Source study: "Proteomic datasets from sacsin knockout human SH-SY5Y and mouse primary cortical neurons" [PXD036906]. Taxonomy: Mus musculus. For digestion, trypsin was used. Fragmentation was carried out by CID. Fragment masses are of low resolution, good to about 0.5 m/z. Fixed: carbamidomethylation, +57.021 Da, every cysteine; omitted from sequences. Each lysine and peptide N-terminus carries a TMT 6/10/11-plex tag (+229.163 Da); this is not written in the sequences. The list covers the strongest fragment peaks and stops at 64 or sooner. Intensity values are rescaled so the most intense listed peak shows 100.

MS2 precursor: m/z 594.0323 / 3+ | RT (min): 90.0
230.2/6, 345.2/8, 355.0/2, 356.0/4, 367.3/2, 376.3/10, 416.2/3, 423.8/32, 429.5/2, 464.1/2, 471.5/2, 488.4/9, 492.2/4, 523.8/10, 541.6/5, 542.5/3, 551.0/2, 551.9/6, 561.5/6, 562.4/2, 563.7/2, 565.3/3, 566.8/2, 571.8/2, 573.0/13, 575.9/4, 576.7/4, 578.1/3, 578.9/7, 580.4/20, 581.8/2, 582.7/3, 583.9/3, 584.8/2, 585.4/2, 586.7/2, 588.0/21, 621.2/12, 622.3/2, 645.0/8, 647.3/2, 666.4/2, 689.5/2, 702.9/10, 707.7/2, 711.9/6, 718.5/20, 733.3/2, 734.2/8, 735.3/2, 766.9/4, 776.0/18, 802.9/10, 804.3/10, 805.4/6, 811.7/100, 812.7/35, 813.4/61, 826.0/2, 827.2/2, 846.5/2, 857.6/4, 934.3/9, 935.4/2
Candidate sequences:
#1 DFEIAELKK, probability 0.99
Modified residues: only the fixed ones
Molecular formula: C74[13C]12H141N14[15N]3O22
Monoisotopic mass: 1779.0751 Da
Matched intensity: 34%
Bond coverage: 8 of 8
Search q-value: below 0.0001
From protein: Thyroid hormone receptor interactor 11 (Trip11, B2RY51)
Neutral mass: 1779.075 Da
Residues whose order the peaks leave open: none
Peak labels: b1 = 345.2, y1 = 376.3, y3^2 = 423.8, y4^2 = 488.4, b2 = 492.2, y5^2 = 523.8, y6^2 = 580.4, parent-H2O^3 = 588.0, b3 = 621.2, b3 isotope = 622.3, y7^2 = 645.0, b8^2 = 702.9, y8^2 = 718.5, y2 = 733.3, b4 = 734.2, b4 isotope = 735.3, y3 = 846.5, b6 = 934.3, b6 isotope = 935.4